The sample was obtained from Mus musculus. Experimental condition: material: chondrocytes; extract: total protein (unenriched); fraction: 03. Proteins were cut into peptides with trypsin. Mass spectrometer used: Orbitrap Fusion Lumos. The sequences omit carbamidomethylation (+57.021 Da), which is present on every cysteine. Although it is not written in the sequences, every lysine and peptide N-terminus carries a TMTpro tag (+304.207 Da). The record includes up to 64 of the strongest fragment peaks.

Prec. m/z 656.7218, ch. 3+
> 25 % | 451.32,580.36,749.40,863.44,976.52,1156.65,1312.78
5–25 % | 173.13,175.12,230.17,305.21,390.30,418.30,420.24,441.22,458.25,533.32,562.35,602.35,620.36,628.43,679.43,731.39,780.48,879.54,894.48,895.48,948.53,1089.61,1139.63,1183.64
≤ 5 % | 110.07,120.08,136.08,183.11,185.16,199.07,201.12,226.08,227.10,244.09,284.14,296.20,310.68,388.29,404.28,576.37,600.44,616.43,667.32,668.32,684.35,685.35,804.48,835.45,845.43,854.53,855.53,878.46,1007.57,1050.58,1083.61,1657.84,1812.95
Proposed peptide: DLSENLLVTVEK
Estimated confidence: 0.99
Calculated mass: 1967.1436 Da; Error: -0.0 ppm; Bond coverage: 11 of 11; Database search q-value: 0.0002; Source protein: Tetratricopeptide repeat protein 39B (Ttc39b, Q8BYY4); Position in protein: 490-501; Taxon: Mus musculus; Observed mass: 1967.144 Da; Residues the ladder does not order: none
Explained peaks: y1+ 451.32; y2+ 580.36; y3+ 679.43; y4+ 780.48; y5+ 879.54; b1+ 420.24; b2+ 533.32; b3+ 620.36; b4+ 749.40; b5+ 863.44; b6+ 976.52; b7+ 1089.61; y2-H2O+ 562.35; b3-H2O+ 602.35; b4-H2O+ 731.39; b5-H2O+ 845.43; a5+ 835.45; a6+ 948.53; int. LS-CO 173.13; int. LS-H2O 183.11; int. LS 201.12; int. EN-H2O 226.08; int. EN 244.09; whole tag 305.21